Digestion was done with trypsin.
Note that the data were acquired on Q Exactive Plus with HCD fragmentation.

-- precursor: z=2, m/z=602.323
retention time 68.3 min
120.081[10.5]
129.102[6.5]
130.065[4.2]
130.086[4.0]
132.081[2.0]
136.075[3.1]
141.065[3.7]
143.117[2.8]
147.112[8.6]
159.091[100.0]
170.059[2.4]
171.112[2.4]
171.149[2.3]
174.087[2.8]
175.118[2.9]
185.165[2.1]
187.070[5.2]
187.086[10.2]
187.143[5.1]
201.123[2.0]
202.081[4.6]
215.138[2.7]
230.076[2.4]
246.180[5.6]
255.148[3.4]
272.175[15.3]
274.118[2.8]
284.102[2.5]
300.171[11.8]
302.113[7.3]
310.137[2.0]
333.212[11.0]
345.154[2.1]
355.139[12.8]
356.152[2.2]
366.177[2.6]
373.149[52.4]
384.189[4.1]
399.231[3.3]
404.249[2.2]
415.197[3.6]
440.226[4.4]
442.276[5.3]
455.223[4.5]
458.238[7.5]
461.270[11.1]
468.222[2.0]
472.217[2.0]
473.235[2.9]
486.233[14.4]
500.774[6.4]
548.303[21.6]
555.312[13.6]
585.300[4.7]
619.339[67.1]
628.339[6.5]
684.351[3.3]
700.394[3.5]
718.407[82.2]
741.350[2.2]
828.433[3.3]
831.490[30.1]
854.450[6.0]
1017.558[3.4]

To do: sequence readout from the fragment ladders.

The uncharged mass of the precursor at m/z 602.323 (2+) is 1202.631 Da.

y-ion ladder, read starting at the C-terminus, from H2O plus a proton (19.018):
y1 147.112: +128.094 = K
y2 246.180: +99.068 = V
y3 333.212: +87.032 = S
y4 404.249: +71.037 = A
y5 461.270: +57.021 = G
y6 548.303: +87.033 = S
y7 619.339: +71.036 = A
y8 718.407: +99.068 = V
y9 831.490: +113.083 = L/I
Spacing between the final y ion and MH+: 372.15 = maybe W + W

Starting from a proton (1.007), the b series reads from the N-terminus:
b 187.070: +186.063 = a gap that may be W, or A + D, or E + G (this step gives no order)
b 373.149: +186.079 = W
b 486.233: +113.084 = L/I
b 585.300: +99.067 = V

What the steps support is <186.063>WLVASGASVK; they leave the rest open. L = Leu or Ile.

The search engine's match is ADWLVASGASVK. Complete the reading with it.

186.063 = AD (calculated 186.064)
The peptide's calculated mass is 1202.630 Da.

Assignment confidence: 99%
Interpreted peaks: y1-H2O = 129.102; y1-NH3 = 130.086; internal VA-CO = 143.117; y1 = 147.112; imm(W) = 159.091; internal VA = 171.112; b2 = 187.070; y2 = 246.180; internal WL-CO = 272.175; internal DW-CO = 274.118; internal WL = 300.171; internal DW = 302.113; y3 = 333.212; a3 = 345.154; b3-H2O = 355.139; b3 = 373.149; y4 = 404.249; internal DWL = 415.197; a4 = 458.238; y5 = 461.270; b4-H2O = 468.222; b4 = 486.233; y10-NH3(2+) = 500.774; y6 = 548.303; b5 = 585.300; y7 = 619.339; y8-H2O = 700.394; y8 = 718.407; y9 = 831.490